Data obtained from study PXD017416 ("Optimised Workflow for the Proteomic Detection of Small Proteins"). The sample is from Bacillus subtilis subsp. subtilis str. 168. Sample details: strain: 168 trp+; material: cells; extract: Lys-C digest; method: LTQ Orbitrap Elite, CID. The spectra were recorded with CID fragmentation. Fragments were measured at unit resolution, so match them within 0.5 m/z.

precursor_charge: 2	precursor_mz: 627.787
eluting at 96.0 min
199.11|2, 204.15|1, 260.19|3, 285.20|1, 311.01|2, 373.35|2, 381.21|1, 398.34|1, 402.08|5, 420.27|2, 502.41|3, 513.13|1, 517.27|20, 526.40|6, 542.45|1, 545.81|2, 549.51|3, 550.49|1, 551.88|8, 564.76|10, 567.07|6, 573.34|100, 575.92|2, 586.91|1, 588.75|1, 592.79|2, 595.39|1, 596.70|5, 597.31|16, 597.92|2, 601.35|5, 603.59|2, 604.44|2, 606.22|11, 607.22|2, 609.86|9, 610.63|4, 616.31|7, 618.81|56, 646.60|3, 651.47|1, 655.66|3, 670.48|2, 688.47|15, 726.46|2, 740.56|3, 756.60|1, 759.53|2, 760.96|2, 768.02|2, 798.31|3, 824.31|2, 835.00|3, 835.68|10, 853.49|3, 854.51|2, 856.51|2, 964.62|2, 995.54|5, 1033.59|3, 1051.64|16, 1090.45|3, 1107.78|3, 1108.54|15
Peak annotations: y2 260.19; y4 502.41; y6 688.47; y7 835.68; y8 964.62; y9 1051.64; y9(2+) 526.40; b3 420.27; b8 995.54; b9 1108.54; y9-H2O 1033.59; y9-H2O(2+) 517.27; b3-H2O 402.08; b5-H2O 606.22; b9-H2O 1090.45; precursor-H2O(2+) 618.81; b5-H2O 13C 607.22
Candidate: [Carbamyl]-C[Carbamidomethyl]SEFGEELIK
How sure: highly likely
PTMs: carbamylation on the N-terminus and carbamidomethylation on C1; Theoretical neutral mass: 1253.5598 Da; Bond coverage: 7 of 9; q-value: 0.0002; Protein match: Isocitrate dehydrogenase [NADP] (icd, P39126); Residues: 411-420; Protein's organism: Bacillus subtilis; Neutral mass: 1253.559 Da